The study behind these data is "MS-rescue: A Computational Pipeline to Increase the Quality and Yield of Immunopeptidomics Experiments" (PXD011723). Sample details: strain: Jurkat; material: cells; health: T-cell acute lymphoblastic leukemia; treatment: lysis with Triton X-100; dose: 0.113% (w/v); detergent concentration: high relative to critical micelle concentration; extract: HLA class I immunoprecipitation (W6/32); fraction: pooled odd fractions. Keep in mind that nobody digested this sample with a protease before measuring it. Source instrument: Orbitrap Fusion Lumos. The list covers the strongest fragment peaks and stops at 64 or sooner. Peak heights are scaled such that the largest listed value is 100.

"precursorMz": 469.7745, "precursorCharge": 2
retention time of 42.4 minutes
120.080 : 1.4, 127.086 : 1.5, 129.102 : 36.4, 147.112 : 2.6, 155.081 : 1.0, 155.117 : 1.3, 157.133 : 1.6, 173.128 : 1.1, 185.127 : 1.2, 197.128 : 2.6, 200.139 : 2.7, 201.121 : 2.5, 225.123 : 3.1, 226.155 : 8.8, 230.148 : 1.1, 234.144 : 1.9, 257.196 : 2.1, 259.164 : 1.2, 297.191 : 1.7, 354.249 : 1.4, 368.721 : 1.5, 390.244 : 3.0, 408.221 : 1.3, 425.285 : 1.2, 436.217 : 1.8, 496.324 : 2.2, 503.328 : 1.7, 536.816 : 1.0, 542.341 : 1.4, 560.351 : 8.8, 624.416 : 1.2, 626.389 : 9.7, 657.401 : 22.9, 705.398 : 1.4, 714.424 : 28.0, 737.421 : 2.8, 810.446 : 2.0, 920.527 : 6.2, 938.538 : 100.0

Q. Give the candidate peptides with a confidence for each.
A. [Gln->pyro-Glu]-QLGPGLRSK (prob. 99%)

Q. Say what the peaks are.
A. 129.10: y1-18, 147.11: y1, 197.13: a2, 225.12: b2, 234.14: y2, 390.24: y3, 408.22: a5, 436.22: b5, 503.33: y4, 542.34: y5-18, 560.35: y5, 657.40: y6, 705.40: b7, 714.42: y7, 938.54: parent

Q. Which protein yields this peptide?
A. Mitochondrial import receptor subunit TOM40 homolog (TOMM40, O96008), residues 167 to 175.

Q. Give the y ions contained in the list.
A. y1, y2, y3, y4, y5, y6 and y7.

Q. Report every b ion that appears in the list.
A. b2, b5 and b7.

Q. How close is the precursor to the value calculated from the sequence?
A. We calculate m/z 469.7745, so the error is -0.1 ppm.